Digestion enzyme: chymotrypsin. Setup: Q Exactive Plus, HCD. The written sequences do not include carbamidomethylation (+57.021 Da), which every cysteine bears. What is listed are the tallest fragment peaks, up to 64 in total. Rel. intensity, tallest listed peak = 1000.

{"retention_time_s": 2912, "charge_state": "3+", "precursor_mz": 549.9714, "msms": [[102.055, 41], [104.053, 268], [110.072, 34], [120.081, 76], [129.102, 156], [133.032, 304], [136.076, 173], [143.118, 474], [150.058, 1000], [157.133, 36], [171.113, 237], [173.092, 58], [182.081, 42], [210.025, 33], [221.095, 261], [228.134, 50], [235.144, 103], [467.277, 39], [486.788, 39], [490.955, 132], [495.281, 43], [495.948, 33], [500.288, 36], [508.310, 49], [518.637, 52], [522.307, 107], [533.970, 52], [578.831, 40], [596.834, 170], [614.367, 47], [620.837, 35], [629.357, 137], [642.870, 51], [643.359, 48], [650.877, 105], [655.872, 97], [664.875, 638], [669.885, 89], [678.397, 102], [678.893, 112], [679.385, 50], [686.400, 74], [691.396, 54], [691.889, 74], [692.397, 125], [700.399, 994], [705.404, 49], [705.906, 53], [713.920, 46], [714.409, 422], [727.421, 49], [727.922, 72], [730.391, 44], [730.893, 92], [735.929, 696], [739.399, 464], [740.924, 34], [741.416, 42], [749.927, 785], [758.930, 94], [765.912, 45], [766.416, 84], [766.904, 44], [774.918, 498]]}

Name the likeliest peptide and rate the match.
1. VAGIDRYPRKVTAAM (almost certain)

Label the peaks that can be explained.
150.058	y1
221.095	y2
596.834	y10++
739.399	y13++
774.918	y14++
171.113	b2
228.134	b3
578.831	b10++
678.893	b12++
714.409	b13++
749.927	b14++
730.391	y13-H2O++
730.893	y13-NH3++
765.912	y14-H2O++
669.885	b12-H2O++
705.404	b13-H2O++
740.924	b14-H2O++
741.416	b14-NH3++
143.118	a2
173.092	int. TA
104.053	Imm-M
136.076	Imm-Y
705.906	b13-H2O++ isotope

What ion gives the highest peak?
m/z 150.058, ion y1, the last residue (M), charge 1+.

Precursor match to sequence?
A theoretical m/z of 549.9715 puts the error at -0.2 ppm.